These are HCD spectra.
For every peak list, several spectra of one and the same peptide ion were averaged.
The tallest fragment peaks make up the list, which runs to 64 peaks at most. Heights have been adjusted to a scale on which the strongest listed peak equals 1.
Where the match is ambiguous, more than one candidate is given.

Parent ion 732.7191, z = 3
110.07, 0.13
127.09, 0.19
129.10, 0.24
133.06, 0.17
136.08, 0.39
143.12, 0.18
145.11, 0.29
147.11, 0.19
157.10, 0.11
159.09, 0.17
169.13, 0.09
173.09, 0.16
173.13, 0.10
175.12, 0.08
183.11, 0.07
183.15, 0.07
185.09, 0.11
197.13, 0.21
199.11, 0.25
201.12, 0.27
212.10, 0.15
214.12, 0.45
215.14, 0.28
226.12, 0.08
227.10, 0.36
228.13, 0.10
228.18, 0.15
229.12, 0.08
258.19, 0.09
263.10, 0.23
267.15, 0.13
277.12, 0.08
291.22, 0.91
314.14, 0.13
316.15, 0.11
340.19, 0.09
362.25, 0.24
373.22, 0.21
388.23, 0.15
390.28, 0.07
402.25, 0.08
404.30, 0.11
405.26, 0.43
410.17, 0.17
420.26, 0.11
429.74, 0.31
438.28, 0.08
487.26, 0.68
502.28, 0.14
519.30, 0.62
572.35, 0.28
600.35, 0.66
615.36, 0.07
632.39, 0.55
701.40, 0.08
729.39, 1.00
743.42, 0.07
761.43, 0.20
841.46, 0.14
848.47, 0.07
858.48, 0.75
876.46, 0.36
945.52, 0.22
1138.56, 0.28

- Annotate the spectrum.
  - 729.39: b5+
- 291.22: y1+
- 858.48: y6+
- 487.26: b3+
- 600.35: b4+
- 519.30: y3+
- 632.39: y4+
- 405.26: y2+
- 876.46: b6+
- 227.10: internal-PE
- 429.74: y6++
- 145.11: intact tag
- 1138.56: b8+
- 572.35: a4+
- 201.12: internal-IS
- 199.11: internal-PE-CO
- 263.10: internal-FD
- 945.52: y7+
- 373.22: b2+
- 761.43: y5+
- 410.17: internal-FFD
- 388.23: y2-NH3+
- 502.28: y3-NH3+
- 841.46: y6-NH3+
- 314.14: internal-SPE
- 316.15: internal-DIS
- 185.09: internal-SP
- 157.10: internal-SP-CO
- 228.13: internal-NI
- 173.13: internal-IS-CO
- 340.19: internal-PEL
- 258.19: b1+
- 229.12: internal-DI
- 701.40: a5+
- 277.12: internal-EF
- 615.36: y4-NH3+
- 743.42: y5-H2O+
- 848.47: a6+
- 183.11: internal-IS-H2O

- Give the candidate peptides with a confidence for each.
  [iTRAQ4plex]-LDNIEFFDISPELNNK[iTRAQ4plex]
Conf.: very high, 99%

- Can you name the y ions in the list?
  y1, y2, y3, y4, y5, y6 and y7.

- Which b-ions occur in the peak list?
  b1, b2, b3, b4, b5, b6 and b8.

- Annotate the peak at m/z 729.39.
  Identity of m/z 729.39: b5+ - the first 5 residues (LDNIE), charge 1+.